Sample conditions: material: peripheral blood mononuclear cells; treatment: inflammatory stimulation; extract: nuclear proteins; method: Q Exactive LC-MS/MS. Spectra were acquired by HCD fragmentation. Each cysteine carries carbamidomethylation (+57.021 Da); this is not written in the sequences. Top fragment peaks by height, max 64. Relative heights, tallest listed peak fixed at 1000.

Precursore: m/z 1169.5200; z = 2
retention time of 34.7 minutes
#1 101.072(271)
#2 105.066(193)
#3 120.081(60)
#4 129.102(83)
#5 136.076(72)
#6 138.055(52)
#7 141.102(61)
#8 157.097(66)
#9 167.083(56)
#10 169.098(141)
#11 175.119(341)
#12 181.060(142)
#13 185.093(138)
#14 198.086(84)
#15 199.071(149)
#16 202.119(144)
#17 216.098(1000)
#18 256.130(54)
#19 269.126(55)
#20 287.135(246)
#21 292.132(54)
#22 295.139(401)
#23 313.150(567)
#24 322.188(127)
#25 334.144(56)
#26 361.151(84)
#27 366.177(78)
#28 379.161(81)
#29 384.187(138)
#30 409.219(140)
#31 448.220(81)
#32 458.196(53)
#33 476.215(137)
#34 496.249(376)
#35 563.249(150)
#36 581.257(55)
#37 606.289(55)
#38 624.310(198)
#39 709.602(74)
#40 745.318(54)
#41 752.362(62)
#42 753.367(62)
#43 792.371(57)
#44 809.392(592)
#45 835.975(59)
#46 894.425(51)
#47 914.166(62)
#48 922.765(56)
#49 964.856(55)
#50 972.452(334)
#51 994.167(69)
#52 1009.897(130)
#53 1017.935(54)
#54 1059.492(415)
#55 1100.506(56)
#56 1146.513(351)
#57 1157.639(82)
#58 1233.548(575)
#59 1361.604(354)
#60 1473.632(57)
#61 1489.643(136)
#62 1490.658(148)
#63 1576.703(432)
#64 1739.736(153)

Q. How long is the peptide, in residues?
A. Residue count: 21.

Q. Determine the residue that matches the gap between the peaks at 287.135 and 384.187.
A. Gap 97.052: proline (P), residue mass 97.053.

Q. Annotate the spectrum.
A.
y1 +R 175.12
y2 +F 322.19
y3 +S 409.22
y4 +S 496.25
y5 +Q 624.31
y6 +Q 752.36
y7 +G 809.39
y8 +Y 972.45
y9 +S 1059.49
y10 +S 1146.51
y11 +S 1233.55
y12 +Q 1361.60
y13 +Q 1489.64
y14 +S 1576.70
y15 +Y 1739.74
b2 +SQ 216.10
b3 +A 287.14
b4 +P 384.19
y7-NH3 792.37
y18-NH3²⁺ 1017.94
b2-H2O 198.09
b2-NH3 199.07
b3-H2O 269.13
b4-H2O 366.18
b7-NH3 745.32
internal AP-CO 141.10
internal PS-CO 157.10
internal PS-H2O 167.08
internal AP 169.10
internal PS 185.09
internal APS 256.13
internal PSQ-H2O 295.14
internal PSQ 313.15
internal SQY-H2O 361.15
internal SQY 379.16
internal PSQY 476.22
internal PSQYS 563.25
imm(Q) 101.07
imm(F) 120.08
imm(Y) 136.08
y13+i 1490.66

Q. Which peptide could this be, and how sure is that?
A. SQAPSQYSQQSSSYGQQSSFR
Confidence: 99%

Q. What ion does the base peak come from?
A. m/z 216.098 corresponds to b2, i.e. the first 2 residues (SQ), charge 1+.

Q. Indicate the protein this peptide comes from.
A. RNA-binding protein EWS (EWSR1, Q01844), residues 248 to 268.

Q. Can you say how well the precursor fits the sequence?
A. The error is -0.1 ppm, given a calculated m/z of 1169.5202.

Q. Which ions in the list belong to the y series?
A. y1, y2, y3, y4, y5, y6, y7, y8, y9, y10, y11, y12, y13, y14 and y15.